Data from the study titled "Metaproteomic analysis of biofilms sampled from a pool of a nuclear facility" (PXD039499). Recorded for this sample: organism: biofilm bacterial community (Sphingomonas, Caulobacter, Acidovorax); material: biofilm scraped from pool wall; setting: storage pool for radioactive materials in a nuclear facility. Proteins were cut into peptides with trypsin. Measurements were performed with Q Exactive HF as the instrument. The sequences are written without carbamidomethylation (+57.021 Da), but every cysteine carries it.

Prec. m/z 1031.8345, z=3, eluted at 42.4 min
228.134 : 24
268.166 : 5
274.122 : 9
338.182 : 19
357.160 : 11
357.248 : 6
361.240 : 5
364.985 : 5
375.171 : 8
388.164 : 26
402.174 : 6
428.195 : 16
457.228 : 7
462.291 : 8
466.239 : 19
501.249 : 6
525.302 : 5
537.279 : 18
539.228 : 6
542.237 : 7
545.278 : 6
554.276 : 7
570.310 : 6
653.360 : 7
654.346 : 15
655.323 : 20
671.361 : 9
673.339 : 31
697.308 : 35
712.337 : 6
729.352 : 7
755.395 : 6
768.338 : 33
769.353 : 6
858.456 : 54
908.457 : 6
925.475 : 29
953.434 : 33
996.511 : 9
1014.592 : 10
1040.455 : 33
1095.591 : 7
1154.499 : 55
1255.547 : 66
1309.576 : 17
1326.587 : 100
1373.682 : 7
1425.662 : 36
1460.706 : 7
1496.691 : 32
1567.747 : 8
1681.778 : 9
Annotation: 338.18 is y2 +YR; 466.24 is y3 +Q; 537.28 is y4 +A; 697.31 is y5 +C; 768.34 is y6 +A; 953.43 is y8 +GQ; 1040.46 is y9 +S; 1154.50 is y10 +N; 1255.55 is y11 +T; 1326.59 is y12 +A; 1425.66 is y13 +V; 1496.69 is y14 +A; 1567.75 is y15 +A; 1681.78 is y16 +N; 228.13 is b2 +VQ; 388.16 is b3 +C; 501.25 is b4 +L; 673.34 is b6 +TA; 1309.58 is y12-NH3; 655.32 is b6-H2O; 268.17 is int(APV); 274.12 is int(CL); 357.16 is int(CLT-H2O); 375.17 is int(CLT); 525.30 is int(PVATGV)
Assignment: VQCLTAPVATGVTNNAAVATNSGQACAQYR
Match confidence: near certain, 99%
PTMs: only the fixed ones
Formula: C127H209N41O45S2
Precursor error: +1.6 ppm
Neutral mass: 3092.482 Da
Order not shown by the fragments: V1-Q2, T5-A6, P7-N14, G23-Q24, Y29-R30